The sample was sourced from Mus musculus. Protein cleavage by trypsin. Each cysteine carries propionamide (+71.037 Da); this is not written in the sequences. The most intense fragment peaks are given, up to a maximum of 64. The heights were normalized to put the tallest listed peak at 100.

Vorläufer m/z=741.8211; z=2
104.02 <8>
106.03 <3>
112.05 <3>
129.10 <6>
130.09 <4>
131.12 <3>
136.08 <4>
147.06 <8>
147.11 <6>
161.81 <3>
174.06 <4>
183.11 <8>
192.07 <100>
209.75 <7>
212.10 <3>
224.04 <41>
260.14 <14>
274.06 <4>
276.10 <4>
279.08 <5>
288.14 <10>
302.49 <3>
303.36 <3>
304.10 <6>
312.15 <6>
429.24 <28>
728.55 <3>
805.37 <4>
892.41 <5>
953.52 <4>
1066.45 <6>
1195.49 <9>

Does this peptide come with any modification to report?
No modifications to list.

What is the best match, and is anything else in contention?
LCECSFNDPNAK, 0.99

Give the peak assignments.
y1-H2O 129.10
y1-NH3 130.09
y1 147.11
a2 260.14
b2 288.14
y4 429.24
y7 805.37
y8 892.41
y9 1066.45
y10 1195.49

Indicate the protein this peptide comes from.
Zinc finger RNA-binding protein (Zfr, O88532), residues 586 to 597.